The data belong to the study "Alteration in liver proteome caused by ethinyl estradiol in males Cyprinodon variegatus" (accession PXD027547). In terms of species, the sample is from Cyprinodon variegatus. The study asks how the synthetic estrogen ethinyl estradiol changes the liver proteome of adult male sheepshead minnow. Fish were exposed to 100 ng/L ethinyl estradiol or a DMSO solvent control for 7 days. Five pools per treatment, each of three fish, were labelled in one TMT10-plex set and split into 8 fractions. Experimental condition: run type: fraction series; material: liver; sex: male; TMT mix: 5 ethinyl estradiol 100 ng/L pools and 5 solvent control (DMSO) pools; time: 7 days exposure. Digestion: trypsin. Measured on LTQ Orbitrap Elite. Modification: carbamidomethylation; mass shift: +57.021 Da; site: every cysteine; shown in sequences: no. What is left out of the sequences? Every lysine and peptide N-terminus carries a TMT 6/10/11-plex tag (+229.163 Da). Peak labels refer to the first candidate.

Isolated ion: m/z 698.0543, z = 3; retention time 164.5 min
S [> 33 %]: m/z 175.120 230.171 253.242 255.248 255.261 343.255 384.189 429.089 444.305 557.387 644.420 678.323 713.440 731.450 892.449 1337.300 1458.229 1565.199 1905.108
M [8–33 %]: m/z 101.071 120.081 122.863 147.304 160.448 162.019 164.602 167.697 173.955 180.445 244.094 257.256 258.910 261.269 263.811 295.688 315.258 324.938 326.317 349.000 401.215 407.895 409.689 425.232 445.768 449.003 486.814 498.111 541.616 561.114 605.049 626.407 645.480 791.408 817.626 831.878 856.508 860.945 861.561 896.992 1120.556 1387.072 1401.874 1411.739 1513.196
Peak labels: 175.120 y1+ +R; 401.215 y3+ +PE; 678.323 y5+ +YN; 791.408 y6+ +I; 892.449 y7+ +T; 1120.556 y9+ +DL; 343.255 b1+ +I; 444.305 b2+ +T; 557.387 b3+ +I; 644.420 b4+ +S; 731.450 b5+ +S; 384.189 y3-NH3+; 626.407 b4-H2O+; 713.440 b5-H2O+; 315.258 a1+; 101.071 immonium Q; 230.171 tag ion
Peptide call: ITISSLQDLTIYNPER
Confidence in the match: very strong
PTMs: only the fixed ones
Molecular formula: C90[13C]4H155N22[15N]O30
Monoisotopic mass: 2091.1415 Da
Backbone bonds with an ion: 11 of 15
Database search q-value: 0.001
Measured neutral mass: 2091.141 Da
Stretches of unproven order: L6-Q7, D8-L9, Y12-N13, P14-E15